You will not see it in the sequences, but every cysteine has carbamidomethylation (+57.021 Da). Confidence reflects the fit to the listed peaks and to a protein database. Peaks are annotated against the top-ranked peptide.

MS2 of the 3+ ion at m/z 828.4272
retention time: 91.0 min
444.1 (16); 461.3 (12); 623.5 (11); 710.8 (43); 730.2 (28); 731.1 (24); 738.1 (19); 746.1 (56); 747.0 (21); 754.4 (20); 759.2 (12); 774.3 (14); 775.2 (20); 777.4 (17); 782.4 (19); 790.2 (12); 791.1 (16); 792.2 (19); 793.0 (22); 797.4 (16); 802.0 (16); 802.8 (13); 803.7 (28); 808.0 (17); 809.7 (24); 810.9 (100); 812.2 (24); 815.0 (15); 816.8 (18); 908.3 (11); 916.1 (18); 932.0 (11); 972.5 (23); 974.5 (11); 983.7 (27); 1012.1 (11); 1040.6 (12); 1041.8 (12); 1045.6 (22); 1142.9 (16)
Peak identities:
461.3 y5
1045.6 y11
983.7 b19^2+
1012.1 b20^2+
1040.6 b21^2+
710.8 b14-H2O^2+
974.5 b19-H2O^2+
Best hit: LVGYNTDYIGAISAIEDGIGGLGSK, probability 0.60

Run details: Protease for the digest: trypsin. Fragmented by CID. MS2 resolution: low (0.5 m/z tolerance).